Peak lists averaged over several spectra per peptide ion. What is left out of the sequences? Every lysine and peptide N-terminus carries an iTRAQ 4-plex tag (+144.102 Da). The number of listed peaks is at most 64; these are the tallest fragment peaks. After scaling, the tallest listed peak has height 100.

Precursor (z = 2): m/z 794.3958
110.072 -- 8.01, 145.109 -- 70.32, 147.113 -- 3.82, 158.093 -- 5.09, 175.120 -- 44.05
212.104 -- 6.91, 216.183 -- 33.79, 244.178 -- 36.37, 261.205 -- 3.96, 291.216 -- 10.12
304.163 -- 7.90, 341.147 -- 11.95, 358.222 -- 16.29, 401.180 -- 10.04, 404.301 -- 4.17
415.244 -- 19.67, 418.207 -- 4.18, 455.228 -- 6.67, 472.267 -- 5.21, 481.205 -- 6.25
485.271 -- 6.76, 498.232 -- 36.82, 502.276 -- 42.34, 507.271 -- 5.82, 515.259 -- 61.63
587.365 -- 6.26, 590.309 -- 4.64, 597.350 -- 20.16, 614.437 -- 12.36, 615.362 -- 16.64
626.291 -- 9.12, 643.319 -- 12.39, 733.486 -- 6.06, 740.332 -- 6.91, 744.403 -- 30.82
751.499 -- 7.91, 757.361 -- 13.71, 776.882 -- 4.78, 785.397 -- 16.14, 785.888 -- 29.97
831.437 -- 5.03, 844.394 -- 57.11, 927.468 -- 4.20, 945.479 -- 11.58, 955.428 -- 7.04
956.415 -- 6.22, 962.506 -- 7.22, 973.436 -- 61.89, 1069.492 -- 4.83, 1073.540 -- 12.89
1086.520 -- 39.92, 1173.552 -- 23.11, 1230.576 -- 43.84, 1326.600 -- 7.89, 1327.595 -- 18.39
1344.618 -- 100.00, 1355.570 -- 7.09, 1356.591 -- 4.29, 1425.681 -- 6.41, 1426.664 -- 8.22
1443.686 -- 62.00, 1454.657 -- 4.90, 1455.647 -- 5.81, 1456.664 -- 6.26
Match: VNGSIESNQPNER
Reliability: 99%
Next best: none
Bonds covered: 12 of 12
Peaks accounted for:
ion	m/z
y12	1344.618
tag ion	145.109
y8	973.436
y4	515.259
y7	844.394
y1	175.120
y11	1230.576
b4	502.276
y9	1086.520
y4-NH3	498.232
b1	244.178
a1	216.183
b6	744.403
parent-NH3++	785.888
y10	1173.552
b5-H2O	597.350
b3	415.244
y12-NH3	1327.595
b5	615.362
b2	358.222
parent-H2O++	785.397
y6	757.361
b9	1073.540
y5	643.319
internal PNE	341.147
b8	945.479
y3-NH3	401.180
y5-NH3	626.291
y2	304.163
y12-H2O	1326.600
y8-H2O	955.428
y6-NH3	740.332
internal PN	212.104
a5	587.365
y8-NH3	956.415
y1-NH3	158.093
b7	831.437
y9-NH3	1069.492
b8-H2O	927.468
y3	418.207

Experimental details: Sample origin: Plasmodium falciparum. Fragmentation: HCD.